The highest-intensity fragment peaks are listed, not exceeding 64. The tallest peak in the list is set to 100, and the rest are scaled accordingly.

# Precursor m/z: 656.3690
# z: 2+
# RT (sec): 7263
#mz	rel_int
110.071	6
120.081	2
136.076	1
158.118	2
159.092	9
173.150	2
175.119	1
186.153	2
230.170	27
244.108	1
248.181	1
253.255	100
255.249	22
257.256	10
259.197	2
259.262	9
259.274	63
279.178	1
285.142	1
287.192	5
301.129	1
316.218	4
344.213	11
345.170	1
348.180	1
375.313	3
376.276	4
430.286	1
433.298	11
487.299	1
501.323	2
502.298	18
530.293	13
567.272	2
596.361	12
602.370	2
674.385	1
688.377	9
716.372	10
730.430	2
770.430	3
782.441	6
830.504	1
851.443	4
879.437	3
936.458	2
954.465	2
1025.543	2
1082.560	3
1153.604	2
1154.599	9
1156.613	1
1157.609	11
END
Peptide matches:
  [+229.1629]-GGWWYGK[+229.1629], 0.99
PTMs: a TMT 6/10/11-plex tag on the N-terminus and a TMT 6/10/11-plex tag on K7
Chemical formula: C59[13C]8H92N12[15N]2O13
Precursor error: +4.3 ppm
Cleavages seen: 6 of 6
Precursor neutral mass: 1310.723 Da
Labelled peaks:
136.076  immonium Y
159.092  immonium W
230.170  intact tag
259.197  a_1+
287.192  b_1+
316.218  a_2+
344.213  b_2+
376.276  y_1+
433.298  y_2+
502.298  a_3+
530.293  b_3+
596.361  y_3+
688.377  a_4+
716.372  b_4+
782.441  y_4+
851.443  a_5+
879.437  b_5+
936.458  b_6+
1025.543  y_6+

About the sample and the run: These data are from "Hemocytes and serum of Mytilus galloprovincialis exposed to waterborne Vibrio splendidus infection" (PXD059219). Sample from Mytilus galloprovincialis. Sample details: run type: fraction series; material: hemocytes; tmt mix: 5 control and 5 Vibrio splendidus infected pools; fraction: high pH fraction 8. Proteolysis was carried out with trypsin. Analysis was carried out on LTQ Orbitrap Elite.